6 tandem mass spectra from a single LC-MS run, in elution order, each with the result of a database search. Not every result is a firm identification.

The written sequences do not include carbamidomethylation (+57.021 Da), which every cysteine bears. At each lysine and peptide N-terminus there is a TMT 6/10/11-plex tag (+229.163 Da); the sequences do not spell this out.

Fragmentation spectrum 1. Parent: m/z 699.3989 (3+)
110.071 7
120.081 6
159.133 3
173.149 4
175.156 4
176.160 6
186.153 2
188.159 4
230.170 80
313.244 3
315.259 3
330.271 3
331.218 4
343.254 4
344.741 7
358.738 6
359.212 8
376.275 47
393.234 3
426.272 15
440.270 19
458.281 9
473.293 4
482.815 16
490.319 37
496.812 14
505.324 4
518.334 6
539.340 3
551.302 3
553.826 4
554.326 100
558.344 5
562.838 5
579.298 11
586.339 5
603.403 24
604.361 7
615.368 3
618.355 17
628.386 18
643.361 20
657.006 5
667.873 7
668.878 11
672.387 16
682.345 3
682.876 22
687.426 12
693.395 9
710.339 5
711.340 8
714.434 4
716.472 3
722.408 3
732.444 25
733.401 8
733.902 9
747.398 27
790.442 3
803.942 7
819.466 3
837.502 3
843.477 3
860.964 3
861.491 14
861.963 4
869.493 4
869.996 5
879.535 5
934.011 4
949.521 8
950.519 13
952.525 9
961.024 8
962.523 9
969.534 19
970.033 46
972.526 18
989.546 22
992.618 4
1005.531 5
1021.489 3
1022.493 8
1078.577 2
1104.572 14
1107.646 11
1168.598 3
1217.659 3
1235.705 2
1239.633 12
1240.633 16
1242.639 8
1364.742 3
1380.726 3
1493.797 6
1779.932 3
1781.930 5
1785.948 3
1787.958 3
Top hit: EKYIDQEELNK
Confidence: 99%
Chemical formula: C85[13C]12H157N18[15N]3O29
Precursor error: -1.0 ppm
Cleavages seen: 10 of 10
Measured neutral mass: 2095.175 Da
Order taken from the database: none
Matched peaks: {"230.170": "intact tag", "331.218": "a1", "358.738": "b2^2", "359.212": "b1", "376.275": "y1", "440.270": "b3^2", "473.293": "y2-NH3", "490.319": "y2", "496.812": "b4^2", "554.326": "b5^2", "603.403": "y3", "618.355": "b6^2", "682.345": "y9-NH3^2", "682.876": "b7^2", "693.395": "prec-H2O^3", "714.434": "y4-H2O", "716.472": "b2", "732.444": "y4", "747.398": "b8^2", "803.942": "b9^2", "843.477": "y5-H2O", "860.964": "b10^2", "861.491": "y5", "869.493": "y10^2", "869.996": "y10^2 13C", "879.535": "b3", "972.526": "y6-NH3", "989.546": "y6", "992.618": "b4", "1104.572": "y7", "1107.646": "b5", "1217.659": "y8", "1235.705": "b6", "1364.742": "b7", "1380.726": "y9", "1493.797": "b8"}

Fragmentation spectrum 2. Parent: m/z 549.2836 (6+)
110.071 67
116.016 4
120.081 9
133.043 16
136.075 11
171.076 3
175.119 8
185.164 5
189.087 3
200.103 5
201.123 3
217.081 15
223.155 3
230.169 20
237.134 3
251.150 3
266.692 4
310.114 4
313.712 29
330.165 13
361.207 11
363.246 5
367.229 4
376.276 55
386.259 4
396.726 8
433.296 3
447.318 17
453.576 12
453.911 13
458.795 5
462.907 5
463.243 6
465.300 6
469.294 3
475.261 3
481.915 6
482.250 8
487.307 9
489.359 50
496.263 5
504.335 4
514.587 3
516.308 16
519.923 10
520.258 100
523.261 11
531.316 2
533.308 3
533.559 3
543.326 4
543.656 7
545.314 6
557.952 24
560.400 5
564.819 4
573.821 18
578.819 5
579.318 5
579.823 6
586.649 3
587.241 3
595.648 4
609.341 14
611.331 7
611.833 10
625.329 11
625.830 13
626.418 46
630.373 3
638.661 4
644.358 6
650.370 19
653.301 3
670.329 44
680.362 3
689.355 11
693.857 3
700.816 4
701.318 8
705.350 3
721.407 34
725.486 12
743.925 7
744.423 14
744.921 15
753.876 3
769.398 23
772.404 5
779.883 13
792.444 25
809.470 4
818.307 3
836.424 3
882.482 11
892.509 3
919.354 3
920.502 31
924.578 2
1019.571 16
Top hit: VNKECCHGDLLECADDRAELAK
Confidence: 99%
Chemical formula: C128[13C]12H231N36[15N]3O45S3
Precursor error: +3.6 ppm
Cleavages seen: 16 of 21
Measured neutral mass: 3289.658 Da
Order taken from the database: V1-E4, R17-E19
Matched peaks: {"110.071": "imm H", "133.043": "imm C(cam)", "230.169": "intact tag", "310.114": "internal HGD", "376.276": "y1", "447.318": "y2", "458.795": "y6^2", "462.907": "b7^3", "463.243": "b7^3 13C", "465.300": "b4^2", "481.915": "b8^3", "482.250": "b8^3 13C", "516.308": "y7^2", "520.258": "b9^3", "545.314": "b5^2", "557.952": "b10^3", "560.400": "y3", "564.819": "y8-H2O^2", "573.821": "y8^2", "595.648": "b11^3", "609.341": "y9^2", "625.329": "b6^2", "625.830": "b6^2 13C", "638.661": "b12^3", "689.355": "y10^2", "693.857": "b7^2", "753.876": "y11^2", "779.883": "b9^2", "836.424": "b10^2"}

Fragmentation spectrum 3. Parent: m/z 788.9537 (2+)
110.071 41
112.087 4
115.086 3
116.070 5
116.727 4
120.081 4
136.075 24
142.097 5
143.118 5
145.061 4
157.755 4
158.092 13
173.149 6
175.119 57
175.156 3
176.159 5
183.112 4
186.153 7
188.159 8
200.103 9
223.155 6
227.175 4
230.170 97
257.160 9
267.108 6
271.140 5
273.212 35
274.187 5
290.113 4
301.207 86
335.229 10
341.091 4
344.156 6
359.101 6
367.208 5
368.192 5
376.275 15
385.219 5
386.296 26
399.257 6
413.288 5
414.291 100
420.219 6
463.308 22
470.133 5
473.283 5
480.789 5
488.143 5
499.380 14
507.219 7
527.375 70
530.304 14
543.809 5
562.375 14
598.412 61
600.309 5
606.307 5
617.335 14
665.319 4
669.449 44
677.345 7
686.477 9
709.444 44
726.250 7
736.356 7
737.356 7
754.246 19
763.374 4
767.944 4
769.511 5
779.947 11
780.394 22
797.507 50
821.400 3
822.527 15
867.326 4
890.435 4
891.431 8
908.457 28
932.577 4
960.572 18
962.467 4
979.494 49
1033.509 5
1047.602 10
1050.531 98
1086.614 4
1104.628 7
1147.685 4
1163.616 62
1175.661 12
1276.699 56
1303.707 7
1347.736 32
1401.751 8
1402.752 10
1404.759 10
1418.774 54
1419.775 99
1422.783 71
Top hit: ALIAAQYSGAQVR
Confidence: 99%
Chemical formula: C67[13C]4H118N19[15N]O20
Precursor error: -0.5 ppm
Cleavages seen: 12 of 12
Measured neutral mass: 1575.893 Da
Order taken from the database: none
Matched peaks: {"112.087": "imm R-NH3", "136.075": "imm Y", "145.061": "internal SG", "158.092": "y1-NH3", "175.119": "y1", "200.103": "internal AQ", "227.175": "internal LI", "230.170": "intact tag", "257.160": "y2-NH3", "271.140": "internal AAQ", "273.212": "a1", "274.187": "y2", "301.207": "b1", "344.156": "internal SGAQ", "385.219": "y3-NH3", "386.296": "a2", "414.291": "b2", "473.283": "y4", "499.380": "a3", "527.375": "b3", "530.304": "y5", "598.412": "b4", "600.309": "y6-NH3", "617.335": "y6", "669.449": "b5", "763.374": "y7-NH3", "769.511": "a6", "779.947": "prec-H2O^2", "780.394": "y7", "797.507": "b6", "891.431": "y8-NH3", "908.457": "y8", "932.577": "a7", "960.572": "b7", "962.467": "y9-NH3", "979.494": "y9", "1033.509": "y10-NH3", "1047.602": "b8", "1050.531": "y10", "1086.614": "b9-H2O", "1104.628": "b9", "1163.616": "y11", "1175.661": "b10", "1276.699": "y12", "1303.707": "b11"}

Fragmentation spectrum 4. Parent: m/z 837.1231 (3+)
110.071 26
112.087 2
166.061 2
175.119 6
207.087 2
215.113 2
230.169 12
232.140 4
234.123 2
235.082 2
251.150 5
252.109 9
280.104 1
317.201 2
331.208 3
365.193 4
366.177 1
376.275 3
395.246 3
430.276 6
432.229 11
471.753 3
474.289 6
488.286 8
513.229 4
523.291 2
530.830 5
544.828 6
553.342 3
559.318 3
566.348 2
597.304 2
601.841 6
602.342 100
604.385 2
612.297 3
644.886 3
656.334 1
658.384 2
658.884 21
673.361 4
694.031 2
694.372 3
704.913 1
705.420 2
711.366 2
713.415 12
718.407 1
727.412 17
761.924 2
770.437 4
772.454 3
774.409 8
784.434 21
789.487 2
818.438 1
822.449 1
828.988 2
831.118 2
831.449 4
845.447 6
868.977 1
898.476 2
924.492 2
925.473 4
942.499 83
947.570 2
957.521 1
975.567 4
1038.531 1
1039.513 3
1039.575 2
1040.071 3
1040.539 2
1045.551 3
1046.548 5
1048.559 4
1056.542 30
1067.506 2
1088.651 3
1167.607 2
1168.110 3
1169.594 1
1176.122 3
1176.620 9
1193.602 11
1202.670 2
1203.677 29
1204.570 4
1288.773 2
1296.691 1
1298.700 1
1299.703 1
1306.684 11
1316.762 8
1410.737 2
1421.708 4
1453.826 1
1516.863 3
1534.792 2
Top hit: SDKWIDIHNPATNEVVGR
Confidence: 99%
Chemical formula: C105[13C]8H179N29[15N]2O33
Precursor error: -0.6 ppm
Cleavages seen: 17 of 17
Measured neutral mass: 2508.347 Da
Order taken from the database: none
Matched peaks: {"110.071": "imm H", "112.087": "imm R-NH3", "175.119": "y1", "215.113": "y2-NH3", "230.169": "intact tag", "232.140": "y2", "251.150": "internal IH", "252.109": "internal HN", "317.201": "b1", "331.208": "y3", "365.193": "internal IHN", "366.177": "internal DIH", "395.246": "b3^2", "430.276": "y4", "432.229": "b2", "471.753": "y9^2", "488.286": "b4^2", "513.229": "internal PATNE", "544.828": "b5^2", "559.318": "y5", "597.304": "y11^2", "602.342": "b6^2", "612.297": "internal PATNEV", "656.334": "y6-NH3", "658.884": "b7^2", "673.361": "y6", "711.366": "y13^2", "718.407": "b8-H2O^2", "727.412": "b8^2", "772.454": "b3-NH3", "774.409": "y7", "784.434": "b9^2", "789.487": "b3", "831.118": "prec-H2O^3", "831.449": "prec-NH3^3", "845.447": "y8", "924.492": "y9-H2O", "925.473": "y9-NH3", "942.499": "y9", "947.570": "a4", "975.567": "b4", "1038.531": "y10-H2O", "1039.513": "y10-NH3", "1039.575": "y16^2", "1040.071": "y16^2 13C", "1040.539": "b14^2", "1056.542": "y10", "1088.651": "b5", "1193.602": "y11", "1203.677": "b6", "1288.773": "a7", "1306.684": "y12", "1316.762": "b7", "1421.708": "y13", "1453.826": "b8", "1534.792": "y14"}

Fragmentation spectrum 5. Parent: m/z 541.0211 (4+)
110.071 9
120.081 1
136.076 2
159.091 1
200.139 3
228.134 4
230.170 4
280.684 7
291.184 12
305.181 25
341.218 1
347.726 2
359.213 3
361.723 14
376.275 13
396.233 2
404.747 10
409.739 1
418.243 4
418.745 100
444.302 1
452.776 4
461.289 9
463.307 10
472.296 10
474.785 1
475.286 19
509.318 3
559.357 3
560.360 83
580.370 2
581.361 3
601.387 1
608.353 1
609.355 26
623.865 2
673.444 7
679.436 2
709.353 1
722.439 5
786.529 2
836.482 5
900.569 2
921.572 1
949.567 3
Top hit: GYCVMQGYWGEPQK
Confidence: 60%
Not ruled out: none of these (40%)
Measured neutral mass: 2160.055 Da
Matched peaks: {"136.076": "imm Y", "159.091": "imm W", "230.170": "intact tag", "376.275": "y1", "601.387": "y3", "709.353": "b4"}
Likely interfering peptide: ELHINLIPSK, 3+, precursor 541.34. Ions: y2 463.307, b2 472.296, y3 560.360, b3 609.355, y4 673.444, b4 722.439, y5 786.529, b5 836.482, y6 900.569, b6 949.567

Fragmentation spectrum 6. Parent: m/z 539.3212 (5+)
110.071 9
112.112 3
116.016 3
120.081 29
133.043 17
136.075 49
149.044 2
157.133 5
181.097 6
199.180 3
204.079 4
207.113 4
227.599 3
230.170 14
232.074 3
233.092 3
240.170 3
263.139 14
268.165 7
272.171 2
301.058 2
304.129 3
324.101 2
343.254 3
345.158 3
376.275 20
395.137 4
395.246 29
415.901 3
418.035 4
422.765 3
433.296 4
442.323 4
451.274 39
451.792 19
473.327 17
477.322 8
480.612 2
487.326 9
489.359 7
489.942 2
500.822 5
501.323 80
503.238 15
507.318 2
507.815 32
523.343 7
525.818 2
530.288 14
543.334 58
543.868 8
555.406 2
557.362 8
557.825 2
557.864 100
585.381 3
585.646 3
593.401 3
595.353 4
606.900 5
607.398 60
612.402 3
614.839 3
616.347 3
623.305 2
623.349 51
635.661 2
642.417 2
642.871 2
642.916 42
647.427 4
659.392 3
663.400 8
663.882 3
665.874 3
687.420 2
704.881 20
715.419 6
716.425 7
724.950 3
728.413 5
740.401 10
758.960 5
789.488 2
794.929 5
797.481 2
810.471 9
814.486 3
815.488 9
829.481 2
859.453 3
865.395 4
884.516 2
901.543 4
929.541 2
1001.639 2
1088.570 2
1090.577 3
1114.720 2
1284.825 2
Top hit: SKDIVLVAYCALGSQRPK
Confidence: 99%
Chemical formula: C112[13C]12H209N28[15N]3O32S
Precursor error: -0.7 ppm
Cleavages seen: 13 of 17
Measured neutral mass: 2691.570 Da
Order taken from the database: S1-D3, S14-R16
Matched peaks: {"133.043": "imm C(cam)", "136.075": "imm Y", "204.079": "internal CA-CO", "230.170": "intact tag", "232.074": "internal CA", "324.101": "internal YC", "345.158": "internal CAL", "376.275": "y1", "395.137": "internal AYC", "395.246": "b3^2", "415.901": "y9^3", "422.765": "y5^2", "451.274": "y6^2", "451.792": "b4^2", "473.327": "y2", "501.323": "b5^2", "507.815": "y7^2", "543.334": "y8^2", "557.864": "b6^2", "607.398": "b7^2", "612.402": "y3-NH3", "614.839": "y9-NH3^2", "623.349": "y9^2", "642.916": "b8^2", "704.881": "y10^2", "740.401": "y11^2", "789.488": "b3", "884.516": "y6-NH3", "901.543": "y6", "1001.639": "b5", "1114.720": "b6", "1284.825": "b8"}

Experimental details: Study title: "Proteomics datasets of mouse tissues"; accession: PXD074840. The sample analysed here came from Mus musculus. Tissue-resolved proteome and N-glycoproteome atlas of adult male and female C57BL/6N mice across many tissues. Each tissue was analysed as a TMT 11-plex set of five males and five females plus a pooled reference. Conditions of this sample: strain: C57BL/6N; sex: male and female mixed in TMT set. Digest: trypsin. Spectra were acquired by HCD fragmentation; the instrument was Orbitrap Exploris 240.